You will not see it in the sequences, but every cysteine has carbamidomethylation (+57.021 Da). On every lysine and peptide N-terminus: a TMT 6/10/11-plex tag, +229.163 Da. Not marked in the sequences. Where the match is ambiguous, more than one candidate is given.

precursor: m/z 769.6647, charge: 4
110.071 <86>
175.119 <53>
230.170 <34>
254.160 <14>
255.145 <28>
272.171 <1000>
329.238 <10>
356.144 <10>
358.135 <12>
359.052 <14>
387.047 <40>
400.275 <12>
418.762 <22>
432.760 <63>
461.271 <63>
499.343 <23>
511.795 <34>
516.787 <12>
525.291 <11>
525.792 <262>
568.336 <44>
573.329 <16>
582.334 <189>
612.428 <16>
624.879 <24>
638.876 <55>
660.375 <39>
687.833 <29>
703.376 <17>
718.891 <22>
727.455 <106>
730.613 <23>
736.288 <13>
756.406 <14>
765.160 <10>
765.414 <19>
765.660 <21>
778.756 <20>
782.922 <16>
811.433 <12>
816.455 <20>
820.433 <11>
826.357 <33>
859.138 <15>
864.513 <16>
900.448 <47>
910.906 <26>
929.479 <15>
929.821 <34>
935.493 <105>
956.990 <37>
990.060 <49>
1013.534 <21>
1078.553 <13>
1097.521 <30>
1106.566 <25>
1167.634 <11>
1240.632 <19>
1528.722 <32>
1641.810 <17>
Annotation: y2 (272.171) | b8(2+) (525.792) | b9(2+) (582.334) | b5 (727.455) | b21(3+) (935.493) | imm(H) (110.071) | b6(2+) (432.760) | b7(2+) (461.271) | b10(2+) (638.876) | y1 (175.119) | b14(2+) (990.060) | y13(2+) (900.448) | b14(3+) (660.375) | y14(2+) (956.990) | intact tag (230.170) | y9 (1097.521) | y2-NH3 (255.145) | y17(2+) (1106.566) | b3 (499.343) | b11(2+) (718.891) | precursor-H2O(4+) 2nd isotope (765.660) | y15(2+) (1013.534) | b18(3+) (816.455) | b17(3+) (778.756) | precursor-H2O(4+) isotope (765.414) | int. CQGK (703.376) | b9-H2O(2+) (573.329) | b4 (612.428) | b12(2+) (782.922) | b6 (864.513) | b19(3+) (859.138) | y2-H2O (254.160) | y11(2+) (756.406) | b8-H2O(2+) (516.787) | b13(2+) (811.433) | int. QND (358.135) | b2 (400.275) | b17(2+) (1167.634) | y12(2+) (820.433) | b1 (329.238) | int. PEE (356.144) | precursor-H2O(4+) (765.160)
Best match: VAVLDHGELICQGKPEEIQNDPR
P(correct): 99%
Alternatives: nothing close
Modified residues: only the fixed ones | Formula: C127[13C]8H221N35[15N]2O42S | Theoretical neutral mass: 3074.6225 Da | Backbone bonds with an ion: 19 of 22 | Order not fixed by the main ion series: P15-E17, N20-D21

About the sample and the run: Source species: Oceanidesulfovibrio marinus. The sample: run type: fraction series; strain: CS1; material: cells. Digestion enzyme: trypsin. Spectra were acquired by HCD fragmentation; the instrument was Q Exactive Plus.